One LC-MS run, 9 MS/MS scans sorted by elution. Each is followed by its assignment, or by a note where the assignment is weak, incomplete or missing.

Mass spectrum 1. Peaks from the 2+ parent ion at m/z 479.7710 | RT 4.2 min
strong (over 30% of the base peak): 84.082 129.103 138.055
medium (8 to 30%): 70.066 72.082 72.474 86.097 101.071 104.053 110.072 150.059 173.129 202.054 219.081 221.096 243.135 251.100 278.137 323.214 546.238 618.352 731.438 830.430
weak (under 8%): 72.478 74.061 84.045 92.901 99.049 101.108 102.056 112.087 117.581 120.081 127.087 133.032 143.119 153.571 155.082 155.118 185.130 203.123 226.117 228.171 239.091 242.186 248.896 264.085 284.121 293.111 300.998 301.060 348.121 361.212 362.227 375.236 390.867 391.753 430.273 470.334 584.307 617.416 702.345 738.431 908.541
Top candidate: KKRPPMAM
Confidence: 0.90
Peak assignments: 70.066 immonium P, 84.082 immonium K-NH3, 101.108 a1, 104.053 immonium M, 112.087 immonium R-NH3, 150.059 y1, 221.096 y2, 361.212 b6-NH3^2+, 546.238 y5, 702.345 y6, 738.431 b6, 830.430 y7

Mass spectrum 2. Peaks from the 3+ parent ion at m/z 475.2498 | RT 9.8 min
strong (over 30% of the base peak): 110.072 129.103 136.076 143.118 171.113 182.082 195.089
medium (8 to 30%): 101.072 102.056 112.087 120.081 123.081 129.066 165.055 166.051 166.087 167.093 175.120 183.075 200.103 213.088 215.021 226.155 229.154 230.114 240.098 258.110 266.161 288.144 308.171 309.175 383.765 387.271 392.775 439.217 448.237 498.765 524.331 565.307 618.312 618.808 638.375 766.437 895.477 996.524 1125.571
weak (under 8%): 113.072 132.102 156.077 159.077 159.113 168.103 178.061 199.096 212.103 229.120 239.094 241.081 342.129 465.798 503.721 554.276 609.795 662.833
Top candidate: VAQETEQNHRVI
Confidence: 0.99
Peak assignments: 101.072 immonium Q, 102.056 immonium E, 110.072 immonium H, 112.087 immonium R-NH3, 132.102 y1, 143.118 a2, 171.113 b2, 387.271 y3, 448.237 y7^2+, 498.765 y8^2+, 524.331 y4, 554.276 y9-H2O^2+, 618.312 y10-H2O^2+, 618.808 y10-NH3^2+, 638.375 y5, 662.833 y11^2+, 766.437 y6, 895.477 y7, 996.524 y8, 1125.571 y9

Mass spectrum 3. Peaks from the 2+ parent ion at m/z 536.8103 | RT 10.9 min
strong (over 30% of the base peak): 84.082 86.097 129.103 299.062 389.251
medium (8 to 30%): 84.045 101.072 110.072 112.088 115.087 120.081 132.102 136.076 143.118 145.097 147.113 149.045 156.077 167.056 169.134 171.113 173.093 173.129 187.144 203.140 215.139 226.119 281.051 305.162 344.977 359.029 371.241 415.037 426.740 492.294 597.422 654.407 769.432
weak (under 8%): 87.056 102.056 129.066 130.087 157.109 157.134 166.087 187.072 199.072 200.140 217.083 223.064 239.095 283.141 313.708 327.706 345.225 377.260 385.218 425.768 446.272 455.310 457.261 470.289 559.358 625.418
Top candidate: GARKGLADTAL
Confidence: 0.80
Peak assignments: 84.082 immonium K-NH3, 86.097 immonium L/I, 101.072 a2, 112.088 immonium R-NH3, 129.066 b2, 132.102 y1, 203.140 y2, 327.706 b7^2+, 385.218 b8^2+, 426.740 b9-H2O^2+, 470.289 b5, 654.407 b7, 769.432 b8

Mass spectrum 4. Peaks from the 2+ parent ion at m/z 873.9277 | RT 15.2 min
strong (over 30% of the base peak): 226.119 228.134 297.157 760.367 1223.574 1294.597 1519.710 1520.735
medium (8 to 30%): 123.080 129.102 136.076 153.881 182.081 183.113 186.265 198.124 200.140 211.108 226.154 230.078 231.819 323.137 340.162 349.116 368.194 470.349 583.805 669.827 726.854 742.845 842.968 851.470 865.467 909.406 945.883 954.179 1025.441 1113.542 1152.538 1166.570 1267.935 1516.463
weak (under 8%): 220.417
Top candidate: INPQAAKDRGINDGDY
Confidence: 0.90
Peak assignments: 136.076 immonium Y, 182.081 y1, 200.140 a2, 211.108 b2-NH3, 228.134 b2, 297.157 int. PQA, 340.162 int. NPQ, 368.194 int. PQAA, 760.367 y14^2+, 909.406 y8, 1152.538 y10, 1223.574 y11, 1294.597 y12, 1519.710 y14

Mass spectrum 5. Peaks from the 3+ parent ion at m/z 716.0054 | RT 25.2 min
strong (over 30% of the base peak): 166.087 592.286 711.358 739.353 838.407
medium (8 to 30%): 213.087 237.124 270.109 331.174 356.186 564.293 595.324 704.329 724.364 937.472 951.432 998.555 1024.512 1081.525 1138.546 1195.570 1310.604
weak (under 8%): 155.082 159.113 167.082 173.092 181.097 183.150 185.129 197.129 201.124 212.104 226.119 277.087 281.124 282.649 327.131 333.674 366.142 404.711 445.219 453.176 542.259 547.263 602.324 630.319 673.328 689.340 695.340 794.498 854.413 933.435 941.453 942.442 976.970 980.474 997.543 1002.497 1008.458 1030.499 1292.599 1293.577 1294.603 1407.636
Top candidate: SSRGGFFPN(deam)GGGSVNERTTAF
Confidence: 0.99
Peak assignments: 155.082 int. TA-H2O, 166.087 y1, 173.092 int. TA, 213.087 int. PN(deam), 237.124 y2, 270.109 int. PN(deam)G, 327.131 int. PN(deam)GG, 331.174 b3, 445.219 b5, 564.293 a6, 592.286 b6, 595.324 y5, 704.329 y14^2+, 711.358 a7, 724.364 y6, 739.353 b7, 838.407 y7, 933.435 b9-H2O, 937.472 y8, 951.432 b9, 1008.458 b10, 1024.512 y9, 1081.525 y10, 1138.546 y11, 1195.570 y12, 1292.599 y13-H2O, 1293.577 y13-NH3, 1310.604 y13, 1407.636 y14

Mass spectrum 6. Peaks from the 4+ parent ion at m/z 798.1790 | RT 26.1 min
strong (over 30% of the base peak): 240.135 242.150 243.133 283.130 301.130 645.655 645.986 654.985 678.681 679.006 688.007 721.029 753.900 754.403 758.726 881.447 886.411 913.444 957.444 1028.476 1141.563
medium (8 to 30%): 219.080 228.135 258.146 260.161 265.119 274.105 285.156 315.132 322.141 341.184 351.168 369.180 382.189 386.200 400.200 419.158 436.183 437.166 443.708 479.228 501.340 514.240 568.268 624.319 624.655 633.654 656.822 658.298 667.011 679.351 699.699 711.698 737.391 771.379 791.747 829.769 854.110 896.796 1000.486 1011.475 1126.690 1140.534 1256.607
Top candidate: RGKHRPTFTPNVDM(ox)GDHVVIVNAEKIQL with an M+2 precursor
Confidence: 0.90
Peak assignments: 242.150 y2-H2O, 243.133 y2-NH3, 260.161 y2, 285.156 int. VNA, 315.132 int. NAE, 419.158 int. VDM(ox)G, 501.340 y4, 654.985 b17^3+, 688.007 b18^3+, 721.029 b19^3+, 753.900 b13^2+, 754.403 b13^2+ iso1, 758.726 b20^3+, 791.747 b21^3+, 829.769 b22^3+, 913.444 b16^2+, 1126.690 y10

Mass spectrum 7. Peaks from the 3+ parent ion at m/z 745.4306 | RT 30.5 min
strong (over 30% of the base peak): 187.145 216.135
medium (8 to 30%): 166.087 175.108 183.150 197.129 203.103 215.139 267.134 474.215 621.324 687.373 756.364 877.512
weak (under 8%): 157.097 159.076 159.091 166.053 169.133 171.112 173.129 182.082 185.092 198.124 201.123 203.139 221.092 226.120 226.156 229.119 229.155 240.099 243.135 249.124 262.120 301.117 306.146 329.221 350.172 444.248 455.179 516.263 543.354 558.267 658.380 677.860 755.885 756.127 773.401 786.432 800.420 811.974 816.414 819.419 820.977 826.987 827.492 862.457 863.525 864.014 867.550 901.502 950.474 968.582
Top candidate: TISKIDDKVGGRLKEIITTF
Confidence: 0.90
Peak assignments: 157.097 int. VG, 166.087 y1, 173.129 int. IS-CO, 175.108 int. TT-CO, 185.092 int. TT-H2O, 187.145 a2, 197.129 b2-H2O, 198.124 int. SK-H2O, 201.123 int. IS, 203.103 int. TT, 215.139 b2, 216.135 int. SK, 229.119 int. ID, 243.135 int. EI, 249.124 y2-H2O, 267.134 y2, 329.221 int. ISK, 350.172 y3-H2O, 444.248 int. SKID, 543.354 b5, 658.380 b6, 773.401 b7, 811.974 b15-H2O^2+, 820.977 b15^2+, 877.512 b16^2+, 901.502 b8

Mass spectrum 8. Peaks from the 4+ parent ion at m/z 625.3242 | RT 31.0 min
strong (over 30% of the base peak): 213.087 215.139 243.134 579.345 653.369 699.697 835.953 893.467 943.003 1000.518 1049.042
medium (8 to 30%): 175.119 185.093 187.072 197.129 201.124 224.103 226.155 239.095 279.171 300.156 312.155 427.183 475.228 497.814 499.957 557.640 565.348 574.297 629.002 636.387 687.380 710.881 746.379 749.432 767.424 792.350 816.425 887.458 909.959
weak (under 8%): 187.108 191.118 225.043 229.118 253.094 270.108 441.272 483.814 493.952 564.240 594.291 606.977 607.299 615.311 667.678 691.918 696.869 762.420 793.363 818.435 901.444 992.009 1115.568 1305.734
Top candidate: LEGTPDVDHLDAVSRGRTVAELF with an M+1 precursor
Confidence: 0.99
Peak assignments: 185.093 int. PD-CO, 187.072 int. EG, 187.108 int. VS, 201.124 int. TV, 213.087 int. PD, 215.139 a2, 229.118 int. LD, 243.134 b2, 253.094 int. DH, 279.171 y2, 300.156 b3, 312.155 int. PDV, 427.183 int. PDVD, 557.640 y15^3+, 564.240 int. PDVDH, 606.977 b17^3+, 629.002 y17^3+, 653.369 y12^2+, 699.697 y19^3+, 710.881 y13^2+, 767.424 y14^2+, 818.435 y7-NH3, 835.953 y15^2+, 893.467 y16^2+, 901.444 b17-NH3^2+, 909.959 b17^2+, 943.003 y17^2+, 992.009 y18-NH3^2+, 1000.518 y18^2+, 1049.042 y19^2+, 1305.734 y12

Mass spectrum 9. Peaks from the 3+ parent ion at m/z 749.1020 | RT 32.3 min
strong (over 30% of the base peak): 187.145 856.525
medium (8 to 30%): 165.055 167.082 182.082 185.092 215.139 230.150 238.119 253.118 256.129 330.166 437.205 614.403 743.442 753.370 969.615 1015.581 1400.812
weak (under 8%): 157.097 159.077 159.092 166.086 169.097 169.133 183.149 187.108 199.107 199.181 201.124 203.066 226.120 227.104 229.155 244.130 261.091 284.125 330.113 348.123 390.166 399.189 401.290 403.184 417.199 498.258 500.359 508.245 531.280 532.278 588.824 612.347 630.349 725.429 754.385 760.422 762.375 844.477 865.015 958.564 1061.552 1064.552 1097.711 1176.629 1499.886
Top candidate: TLDSVTKVSTDKILENVRIL with an M+1 precursor
Confidence: 0.99
Peak assignments: 169.097 int. SV-H2O, 187.108 int. SV, 187.145 a2, 201.124 int. VT, 203.066 int. DS, 215.139 b2, 230.150 int. TK, 244.130 int. DK, 330.166 b3, 399.189 b4-H2O, 401.290 y3, 403.184 int. DSVT, 417.199 b4, 498.258 b5-H2O, 500.359 y4, 614.403 y5, 725.429 y6-H2O, 743.442 y6, 844.477 b8, 856.525 y7, 865.015 y15^2+, 969.615 y8, 1015.581 y18^2+, 1097.711 y9, 1400.812 y12, 1499.886 y13

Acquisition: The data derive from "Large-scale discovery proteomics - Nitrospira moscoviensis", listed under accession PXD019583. The origin of the sample is Nitrospira moscoviensis. Experimental condition: strain: M-1; genome: NZ_CP011801.1; material: cells; medium: NOB mineral salts medium with nitrite; setting: membrane bioreactor, steady state; extract: membrane protein fraction (DDM solubilised). Digest: chymotrypsin. For these measurements the instrument was Q Exactive.